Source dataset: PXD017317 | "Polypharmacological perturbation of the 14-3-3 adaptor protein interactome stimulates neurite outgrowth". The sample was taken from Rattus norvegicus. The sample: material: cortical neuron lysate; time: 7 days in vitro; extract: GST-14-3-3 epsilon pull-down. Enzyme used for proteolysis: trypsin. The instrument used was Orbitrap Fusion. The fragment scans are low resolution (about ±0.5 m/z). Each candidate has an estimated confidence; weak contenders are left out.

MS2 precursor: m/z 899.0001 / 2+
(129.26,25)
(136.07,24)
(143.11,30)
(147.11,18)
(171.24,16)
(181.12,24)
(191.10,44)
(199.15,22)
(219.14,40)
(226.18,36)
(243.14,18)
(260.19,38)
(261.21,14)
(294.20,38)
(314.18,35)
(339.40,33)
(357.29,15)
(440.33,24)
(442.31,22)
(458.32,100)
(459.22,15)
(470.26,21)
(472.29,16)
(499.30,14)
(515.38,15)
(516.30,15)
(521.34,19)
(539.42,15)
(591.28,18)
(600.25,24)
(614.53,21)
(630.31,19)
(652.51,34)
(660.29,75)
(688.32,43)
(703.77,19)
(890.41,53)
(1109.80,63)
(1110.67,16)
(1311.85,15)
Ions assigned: y1 = 147.11 | a2 = 191.10 | b2 = 219.14 | y2-NH3 = 243.14 | y2 = 260.19 | y4-H2O = 440.33 | y4 = 458.32 | y4 isotope = 459.22 | y12^2 = 652.51 | a7 = 660.29 | b7 = 688.32 | parent-H2O^2 = 890.41 | y10 = 1109.80 | y10 isotope = 1110.67
Top candidate: SMSTSGHPIKVTLPTIK
Confidence in the match: highly likely, 90%
Lower-ranked matches: nothing close
Elemental formula: C79H137N21O24S
Bonds covered: 6 of 16
Taxon: Rattus norvegicus
Measured neutral mass: 1795.986 Da
Residues whose order the peaks leave open: S1-M2, S3-S5, G6-H7, P8-L13, P14-T15